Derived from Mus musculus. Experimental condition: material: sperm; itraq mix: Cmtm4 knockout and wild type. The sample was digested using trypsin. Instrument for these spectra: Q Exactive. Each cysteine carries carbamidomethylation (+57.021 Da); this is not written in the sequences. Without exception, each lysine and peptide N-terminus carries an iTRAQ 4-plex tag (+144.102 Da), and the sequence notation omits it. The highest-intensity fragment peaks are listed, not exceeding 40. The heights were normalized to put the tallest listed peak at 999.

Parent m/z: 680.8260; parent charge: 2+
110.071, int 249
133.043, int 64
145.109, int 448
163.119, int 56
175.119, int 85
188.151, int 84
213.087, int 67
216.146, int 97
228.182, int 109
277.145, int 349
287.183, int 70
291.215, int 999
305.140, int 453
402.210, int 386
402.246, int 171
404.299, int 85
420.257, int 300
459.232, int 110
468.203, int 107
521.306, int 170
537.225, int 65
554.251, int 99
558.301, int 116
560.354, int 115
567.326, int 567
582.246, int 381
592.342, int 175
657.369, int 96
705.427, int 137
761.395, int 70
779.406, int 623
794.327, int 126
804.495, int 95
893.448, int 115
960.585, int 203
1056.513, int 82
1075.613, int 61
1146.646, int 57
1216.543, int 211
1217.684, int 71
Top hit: CYNPDFEK
Conf.: 99%
PTMs: only the fixed ones
Error: +0.1 ppm
Intensity explained: 63%
Bond coverage: 6 of 7
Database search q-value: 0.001
Observed mass: 1359.637 Da
Cleavage: one end was not made by the enzyme
Residues the ladder does not order: P4-D5
Peak labels: 133.04: immonium C(cam), 145.11: intact tag, 213.09: internal PD, 277.15: a1, 291.22: y1, 305.14: b1, 402.25: y2-H2O, 420.26: y2, 468.20: b2, 554.25: a3, 567.33: y3, 582.25: b3, 761.40: y5-H2O, 779.41: y5, 794.33: b5, 893.45: y6, 1056.51: y7